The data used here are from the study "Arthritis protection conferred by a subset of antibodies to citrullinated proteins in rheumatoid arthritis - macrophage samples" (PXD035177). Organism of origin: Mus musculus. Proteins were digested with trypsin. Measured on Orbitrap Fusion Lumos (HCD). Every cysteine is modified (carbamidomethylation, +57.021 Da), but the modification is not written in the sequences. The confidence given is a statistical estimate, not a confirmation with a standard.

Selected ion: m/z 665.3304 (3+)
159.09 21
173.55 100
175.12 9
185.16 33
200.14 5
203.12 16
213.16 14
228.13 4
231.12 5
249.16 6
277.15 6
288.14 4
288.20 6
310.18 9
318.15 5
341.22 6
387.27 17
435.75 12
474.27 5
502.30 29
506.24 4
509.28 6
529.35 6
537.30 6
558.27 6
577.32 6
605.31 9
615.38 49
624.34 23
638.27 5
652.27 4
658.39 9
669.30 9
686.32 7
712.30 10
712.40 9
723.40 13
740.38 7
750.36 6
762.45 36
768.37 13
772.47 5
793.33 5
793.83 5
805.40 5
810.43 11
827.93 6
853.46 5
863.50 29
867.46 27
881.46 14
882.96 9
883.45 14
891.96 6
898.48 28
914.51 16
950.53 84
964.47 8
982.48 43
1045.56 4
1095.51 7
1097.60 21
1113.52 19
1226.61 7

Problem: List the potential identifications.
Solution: VMGFGLYLMDGSVSNIYK (confidence 99%)

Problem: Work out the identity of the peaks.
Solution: a2 at 203.12, b2 at 231.12, b3 at 288.14, y2 at 310.18, y4 at 537.30, a6 at 577.32, b6 at 605.31, y5 at 624.34, y6 at 723.40, a7 at 740.38, b7-H2O at 750.36, b7 at 768.37, y7 at 810.43, a8 at 853.46, y8 at 867.46, b8 at 881.46, y9-H2O at 964.47, y9 at 982.48, y10-H2O at 1095.51, y10 at 1113.52, y11 at 1226.61

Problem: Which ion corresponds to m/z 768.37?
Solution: m/z 768.37 corresponds to b7, i.e. the first 7 residues (VMGFGLY), charge 1+.

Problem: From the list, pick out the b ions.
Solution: b2, b3, b6, b7 and b8.

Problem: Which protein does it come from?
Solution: Cytoplasmic FMR1-interacting protein 1 (Cyfip1, Q7TMB8), residues 266 to 283.